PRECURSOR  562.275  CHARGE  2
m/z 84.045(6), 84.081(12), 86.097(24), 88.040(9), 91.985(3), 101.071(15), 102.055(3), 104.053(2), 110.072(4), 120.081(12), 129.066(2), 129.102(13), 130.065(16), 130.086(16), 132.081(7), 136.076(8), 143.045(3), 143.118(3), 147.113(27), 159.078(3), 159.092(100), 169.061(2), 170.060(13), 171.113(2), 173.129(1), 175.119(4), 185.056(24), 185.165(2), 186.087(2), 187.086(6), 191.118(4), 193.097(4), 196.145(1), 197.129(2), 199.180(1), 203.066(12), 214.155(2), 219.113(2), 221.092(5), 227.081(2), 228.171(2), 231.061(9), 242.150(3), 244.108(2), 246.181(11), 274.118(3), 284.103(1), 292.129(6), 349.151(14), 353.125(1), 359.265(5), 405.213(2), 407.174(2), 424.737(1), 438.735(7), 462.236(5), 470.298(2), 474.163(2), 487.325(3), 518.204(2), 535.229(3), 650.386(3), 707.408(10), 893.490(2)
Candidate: DDWGYQIVK
Assignment confidence: 99%
Chemical formula: C52H74N12O16 | Calculated monoisotopic mass: 1122.5346 Da | Intensity explained: 72% | Cleavages seen: 7 of 8 | Protein match: Amino acid ABC transporter substrate-binding protein (DYL72_14705, A0A191W3M5) | Organism: Vibrio anguillarum
Fragment ions:
m/z 84.045(6) <Imm-Q-NH3>, 84.081(12) <Imm-K-NH3>, 86.097(24) <Imm-L/I>, 88.040(9) <a1>, 91.985(3) <unassigned>, 101.071(15) <Imm-Q>, 102.055(3) <unassigned>, 104.053(2) <unassigned>, 110.072(4) <unassigned>, 120.081(12) <unassigned>, 129.066(2) <unassigned>, 129.102(13) <y1-H2O>, 130.065(16) <unassigned>, 130.086(16) <y1-NH3>, 132.081(7) <unassigned>, 136.076(8) <Imm-Y>, 143.045(3) <unassigned>, 143.118(3) <unassigned>, 147.113(27) <y1>, 159.078(3) <unassigned>, 159.092(100) <Imm-W>, 169.061(2) <unassigned>, 170.060(13) <unassigned>, 171.113(2) <unassigned>, 173.129(1) <unassigned>, 175.119(4) <unassigned>, 185.056(24) <unassigned>, 185.165(2) <unassigned>, 186.087(2) <unassigned>, 187.086(6) <unassigned>, 191.118(4) <unassigned>, 193.097(4) <int GY-CO>, 196.145(1) <unassigned>, 197.129(2) <unassigned>, 199.180(1) <unassigned>, 203.066(12) <a2>, 214.155(2) <int QI-CO>, 219.113(2) <unassigned>, 221.092(5) <int GY>, 227.081(2) <unassigned>, 228.171(2) <y2-H2O>, 231.061(9) <b2>, 242.150(3) <int QI>, 244.108(2) <int WG>, 246.181(11) <y2>, 274.118(3) <unassigned>, 284.103(1) <unassigned>, 292.129(6) <int YQ>, 349.151(14) <int GYQ>, 353.125(1) <unassigned>, 359.265(5) <y3>, 405.213(2) <int YQI>, 407.174(2) <int WGY>, 424.737(1) <unassigned>, 438.735(7) <y7-NH3 2+>, 462.236(5) <int GYQI>, 470.298(2) <y4-NH3>, 474.163(2) <b4>, 487.325(3) <y4>, 518.204(2) <unassigned>, 535.229(3) <int WGYQ>, 650.386(3) <y5>, 707.408(10) <y6>, 893.490(2) <y7>

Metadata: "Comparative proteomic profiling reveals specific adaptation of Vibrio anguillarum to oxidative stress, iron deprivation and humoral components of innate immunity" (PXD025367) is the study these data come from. Sample species: Vibrio anguillarum. enzyme=trypsin. Data were collected with HCD fragmentation on Q Exactive.